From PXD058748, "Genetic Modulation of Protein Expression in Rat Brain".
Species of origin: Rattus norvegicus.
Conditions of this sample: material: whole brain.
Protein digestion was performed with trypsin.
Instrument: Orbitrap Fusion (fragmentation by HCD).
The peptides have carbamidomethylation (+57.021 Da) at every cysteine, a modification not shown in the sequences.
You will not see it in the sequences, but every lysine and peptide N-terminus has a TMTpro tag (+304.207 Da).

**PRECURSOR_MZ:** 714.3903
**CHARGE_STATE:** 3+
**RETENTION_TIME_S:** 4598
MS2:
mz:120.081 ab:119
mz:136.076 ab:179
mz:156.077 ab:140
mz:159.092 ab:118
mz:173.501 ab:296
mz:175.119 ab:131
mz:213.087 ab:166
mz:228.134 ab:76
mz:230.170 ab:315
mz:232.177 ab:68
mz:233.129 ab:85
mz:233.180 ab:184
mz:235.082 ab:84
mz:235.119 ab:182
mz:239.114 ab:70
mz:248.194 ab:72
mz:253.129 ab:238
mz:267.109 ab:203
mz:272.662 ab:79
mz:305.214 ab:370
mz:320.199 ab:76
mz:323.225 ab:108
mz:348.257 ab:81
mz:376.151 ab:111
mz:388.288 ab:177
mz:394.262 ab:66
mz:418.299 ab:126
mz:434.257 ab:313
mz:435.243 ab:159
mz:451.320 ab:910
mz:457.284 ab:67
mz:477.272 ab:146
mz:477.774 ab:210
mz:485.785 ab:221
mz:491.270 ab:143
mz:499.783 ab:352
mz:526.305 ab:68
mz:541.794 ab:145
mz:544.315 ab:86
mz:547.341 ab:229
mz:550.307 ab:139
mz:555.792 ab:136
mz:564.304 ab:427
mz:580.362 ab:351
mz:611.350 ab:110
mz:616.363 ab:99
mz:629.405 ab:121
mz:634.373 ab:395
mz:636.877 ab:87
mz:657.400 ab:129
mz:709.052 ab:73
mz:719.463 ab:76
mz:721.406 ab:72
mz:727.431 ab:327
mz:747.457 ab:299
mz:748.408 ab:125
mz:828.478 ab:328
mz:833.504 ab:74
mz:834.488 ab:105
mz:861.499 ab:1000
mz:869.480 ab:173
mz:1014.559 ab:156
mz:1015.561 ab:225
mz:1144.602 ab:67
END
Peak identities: 451.320 is y(1), 580.362 is y(2), 727.431 is y(3), 828.478 is y(4), 1014.559 is y(5), 434.257 is b(1), 547.341 is b(2), 634.373 is b(3), 747.457 is b(4), 861.499 is b(5), 499.783 is b(6)^2, 564.304 is b(7)^2, 616.363 is b(3)-H2O, 491.270 is b(6)-NH3^2, 555.792 is b(7)-NH3^2, 719.463 is a(4), 833.504 is a(5), 228.134 is int LN, 239.114 is int HE-CO, 267.109 is int HE, 120.081 is immonium F, 159.092 is immonium W, 305.214 is cleaved tag
Proposed peptide: EISLNHEWTFEK [0.99]
Modified residues: only the fixed ones
Elemental formula: C86[13C]14H151N19[15N]4O28
Calculated monoisotopic mass: 2140.1450 Da
Error: +1.9 ppm
Explained intensity: 54%
From protein: Volume-regulated anion channel subunit LRRC8D (Lrrc8d, Q5U308)
Species: Rattus norvegicus
Precursor neutral mass: 2140.149 Da
Order not shown by the fragments: none